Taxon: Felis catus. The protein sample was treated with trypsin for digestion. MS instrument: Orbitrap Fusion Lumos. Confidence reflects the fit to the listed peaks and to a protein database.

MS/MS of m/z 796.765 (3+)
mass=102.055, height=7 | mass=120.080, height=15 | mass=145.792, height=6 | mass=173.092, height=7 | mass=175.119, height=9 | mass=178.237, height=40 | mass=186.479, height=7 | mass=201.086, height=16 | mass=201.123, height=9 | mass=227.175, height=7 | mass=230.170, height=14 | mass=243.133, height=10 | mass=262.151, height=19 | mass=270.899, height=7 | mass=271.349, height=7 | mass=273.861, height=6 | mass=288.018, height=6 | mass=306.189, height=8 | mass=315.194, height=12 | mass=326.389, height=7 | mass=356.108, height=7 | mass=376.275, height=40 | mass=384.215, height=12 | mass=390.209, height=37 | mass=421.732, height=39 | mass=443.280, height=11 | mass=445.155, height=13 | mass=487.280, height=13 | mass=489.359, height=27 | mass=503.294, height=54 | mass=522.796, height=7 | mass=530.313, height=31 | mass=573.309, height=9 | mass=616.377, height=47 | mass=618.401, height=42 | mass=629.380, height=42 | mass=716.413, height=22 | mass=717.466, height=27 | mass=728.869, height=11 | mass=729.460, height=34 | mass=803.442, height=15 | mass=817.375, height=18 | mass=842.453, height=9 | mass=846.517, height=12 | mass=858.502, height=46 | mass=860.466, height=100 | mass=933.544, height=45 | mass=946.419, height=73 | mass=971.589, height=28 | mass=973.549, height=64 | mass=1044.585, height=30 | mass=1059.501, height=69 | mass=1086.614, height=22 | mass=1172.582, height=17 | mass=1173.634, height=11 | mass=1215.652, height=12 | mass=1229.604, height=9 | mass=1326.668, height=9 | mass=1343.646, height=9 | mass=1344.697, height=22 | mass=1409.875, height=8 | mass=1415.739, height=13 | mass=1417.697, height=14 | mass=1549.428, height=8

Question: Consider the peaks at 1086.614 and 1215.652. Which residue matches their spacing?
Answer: Taking the difference yields 129.038, in agreement with glutamate (E), residue mass 129.043.

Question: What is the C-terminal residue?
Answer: R (arginine).

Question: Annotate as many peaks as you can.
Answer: y1 (175.12), y2 (262.15), y3 (390.21), y4 (503.29), y5 (616.38), y6 (729.46), y7 (858.50), y8 (971.59), y9 (1086.61), y10 (1215.65), y11 (1344.70), y12 (1415.74), b2 (443.28), b3 (530.31), b4 (629.38), b5 (716.41), b6 (803.44), b7 (860.47), b8 (973.55), b9 (1044.59), b10 (1173.63), b12 (1417.70), b7-18 (842.45), int AE-28 (173.09), int AE (201.09), int IL (227.18), int LE (243.13), int AEED (445.16), Imm-E (102.06), tag ion (230.17)

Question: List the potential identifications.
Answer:
1. [+229.1629]-VNSVSSGLAEEDLEILLQSR	firm, 99%

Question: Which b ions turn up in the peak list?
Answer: b2, b3, b4, b5, b6, b7, b8, b9, b10 and b12.

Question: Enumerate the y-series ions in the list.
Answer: y1, y2, y3, y4, y5, y6, y7, y8, y9, y10, y11 and y12.

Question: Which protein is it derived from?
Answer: Citramalyl-CoA lyase (CLYBL, A0ABI7WN51), residues 199 to 218.